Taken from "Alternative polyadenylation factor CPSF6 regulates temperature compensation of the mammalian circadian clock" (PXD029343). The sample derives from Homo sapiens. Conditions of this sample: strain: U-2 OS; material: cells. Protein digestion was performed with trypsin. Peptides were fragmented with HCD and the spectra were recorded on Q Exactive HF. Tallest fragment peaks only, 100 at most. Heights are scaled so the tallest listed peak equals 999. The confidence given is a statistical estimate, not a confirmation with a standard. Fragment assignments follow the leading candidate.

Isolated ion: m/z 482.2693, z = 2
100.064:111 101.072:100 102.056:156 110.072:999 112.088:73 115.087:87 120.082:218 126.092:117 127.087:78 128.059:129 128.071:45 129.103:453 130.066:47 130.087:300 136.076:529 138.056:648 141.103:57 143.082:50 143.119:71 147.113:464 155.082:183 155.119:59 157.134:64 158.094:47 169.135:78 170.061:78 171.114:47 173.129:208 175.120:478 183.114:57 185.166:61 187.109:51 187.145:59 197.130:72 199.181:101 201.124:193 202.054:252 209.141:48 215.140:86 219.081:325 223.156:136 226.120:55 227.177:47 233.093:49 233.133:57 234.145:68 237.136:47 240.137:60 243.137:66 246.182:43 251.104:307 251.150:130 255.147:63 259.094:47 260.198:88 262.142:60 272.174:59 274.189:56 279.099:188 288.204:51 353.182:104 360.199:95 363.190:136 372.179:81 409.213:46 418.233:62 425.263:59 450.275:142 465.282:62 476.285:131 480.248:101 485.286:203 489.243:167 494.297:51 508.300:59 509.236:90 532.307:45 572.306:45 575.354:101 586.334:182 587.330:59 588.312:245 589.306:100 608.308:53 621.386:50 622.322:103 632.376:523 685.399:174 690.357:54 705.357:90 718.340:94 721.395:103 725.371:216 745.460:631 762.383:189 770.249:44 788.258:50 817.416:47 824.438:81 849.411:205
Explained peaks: {"175.120": "y1 +R", "274.189": "y2 +V", "476.285": "y4 +TT", "575.354": "y5 +V", "632.376": "y6 +G", "745.460": "y7 +L", "219.081": "b2 +AM[+15.9949]", "589.306": "b6", "690.357": "b7 +T", "158.094": "y1-NH3", "155.082": "b2-CH4SO", "450.275": "precursor-CH4SO(2+)", "112.088": "imm. R-NH3"}
Best match: AM[+15.9949]LGVTTVR
How sure: very high, 99%
Theoretical neutral mass: 962.5219 Da; Mass error: +2.2 ppm; Share of listed intensity explained: 20%; Protein match: Rhomboid domain-containing protein 2 (RHBDD2, Q6NTF9); Measured neutral mass: 962.524 Da; Residues the ladder does not order: A1-M2